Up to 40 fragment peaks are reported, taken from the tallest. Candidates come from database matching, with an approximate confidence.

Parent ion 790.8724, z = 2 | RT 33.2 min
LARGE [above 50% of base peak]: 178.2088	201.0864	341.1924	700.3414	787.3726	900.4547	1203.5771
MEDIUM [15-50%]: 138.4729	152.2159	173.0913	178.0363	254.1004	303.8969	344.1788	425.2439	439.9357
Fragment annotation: y3 +HGK at 341.1924 | y6 +PDF at 700.3414 | y7 +S at 787.3726 | y8 +L at 900.4547 | b2 +AE at 201.0864 | y11-64 at 1203.5771 | a2 at 173.0913
Assignment: AEIGYM(ox)LSPDFHGK
Probability correct: 90%
Lower-ranked matches: -
Mods: oxidation on M6 | Calculated monoisotopic mass: 1579.7341 Da | Precursor error: -2.4 ppm | Intensity explained: 62% | Bond coverage: 5 of 13 | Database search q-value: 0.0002 | From protein: GCN5-related N-acetyltransferase (Fjoh_3439, A5FEB4) | Location: 99-112 | Precursor neutral mass: 1579.730 Da

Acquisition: Biological source: Flavobacterium johnsoniae UW101. Recorded for this sample: strain: UW101; extract: SDS-PAGE gel bands, trypsin digest. enzyme=trypsin. Run on Orbitrap Fusion Lumos.